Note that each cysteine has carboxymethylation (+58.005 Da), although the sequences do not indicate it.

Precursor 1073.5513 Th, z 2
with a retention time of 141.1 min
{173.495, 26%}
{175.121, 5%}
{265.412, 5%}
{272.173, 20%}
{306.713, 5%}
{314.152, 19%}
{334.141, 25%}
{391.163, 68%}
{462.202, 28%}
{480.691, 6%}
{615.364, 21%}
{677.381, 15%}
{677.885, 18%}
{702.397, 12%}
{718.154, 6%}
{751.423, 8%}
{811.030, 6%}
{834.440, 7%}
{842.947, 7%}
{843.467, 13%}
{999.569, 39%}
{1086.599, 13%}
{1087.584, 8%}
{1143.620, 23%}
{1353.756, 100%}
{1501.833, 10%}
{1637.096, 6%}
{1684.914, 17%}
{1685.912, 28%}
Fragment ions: 175.121: y1 | 272.173: y2 | 615.364: y5 | 702.397: y6 | 999.569: y9 | 1086.599: y10 | 1143.620: y11 | 1353.756: y13 | 677.381: y13^2+ | 1684.914: y16 | 334.141: b3 | 391.163: b4 | 462.202: b5 | 834.440: y16-NH3^2+ | 677.885: y13^2+ iso1 | 1685.912: y16 iso1
Rank 1: (fo)-TFGGAPSFPLGSPLSSPVFPR - 90%
Formula: C101H148N24O28
Share of listed intensity explained: 78%
Backbone bonds with an ion: 11 of 20
Neutral mass: 2145.088 Da
Order not shown by the fragments: T1-G3, P6-F8, P9-L10, P13-S15, P17-F19

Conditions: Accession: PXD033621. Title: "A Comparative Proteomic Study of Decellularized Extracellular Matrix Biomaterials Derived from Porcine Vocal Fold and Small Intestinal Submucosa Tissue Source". Biological source: Sus scrofa. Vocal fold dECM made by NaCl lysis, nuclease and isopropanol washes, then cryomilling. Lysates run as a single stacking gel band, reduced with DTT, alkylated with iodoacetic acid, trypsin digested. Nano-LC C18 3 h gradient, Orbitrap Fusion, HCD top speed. Recorded for this sample: material: vocal fold; treatment: decellularized. The protease here was trypsin. Spectra were acquired on Orbitrap Fusion.